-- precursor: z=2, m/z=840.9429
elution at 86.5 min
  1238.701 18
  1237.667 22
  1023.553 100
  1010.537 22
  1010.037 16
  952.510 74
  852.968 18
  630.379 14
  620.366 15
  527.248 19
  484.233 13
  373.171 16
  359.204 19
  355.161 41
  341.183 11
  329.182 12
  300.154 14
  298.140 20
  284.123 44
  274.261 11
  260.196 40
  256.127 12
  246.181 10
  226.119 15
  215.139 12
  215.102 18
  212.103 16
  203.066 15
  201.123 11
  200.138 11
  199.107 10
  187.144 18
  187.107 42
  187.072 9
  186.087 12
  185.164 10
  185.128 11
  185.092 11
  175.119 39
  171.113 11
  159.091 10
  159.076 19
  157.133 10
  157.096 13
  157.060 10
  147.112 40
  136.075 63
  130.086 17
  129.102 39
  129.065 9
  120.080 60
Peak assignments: 147.112 = y1, 260.196 = y2, 620.366 = y6, 952.510 = y9, 1023.553 = y10, 1237.667 = y12, 215.102 = b2, 373.171 = b4, 129.102 = y1-H2O, 130.086 = y1-NH3, 284.123 = b3-H2O, 355.161 = b4-H2O, 527.248 = b6-H2O, 187.107 = a2, 129.065 = int(AG), 157.133 = int(LA-CO), 159.076 = int(SA), 185.128 = int(LA), 186.087 = int(GQ), 187.144 = int(TL-CO), 215.139 = int(TL), 329.182 = int(VSAA), 120.080 = immonium F
Peptide call: DVSAATLAGQFSSSVIK
Probability: 0.99
Mods: none
Monoisotopic mass: 1679.8730 Da
Error: -1.1 ppm
Backbone bonds with an ion: 8 of 16
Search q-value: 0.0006
Taxon: Phaeocystis antarctica
Measured neutral mass: 1679.871 Da
Residues the ladder does not order: D1-V2, S3-A4, T6-L7, G9-F11, S12-V15

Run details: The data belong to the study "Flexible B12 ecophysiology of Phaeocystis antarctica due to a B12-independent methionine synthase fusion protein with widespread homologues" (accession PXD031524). Organism(s): Phaeocystis antarctica. Proteolysis was carried out with trypsin. Instrument for these spectra: Q Exactive.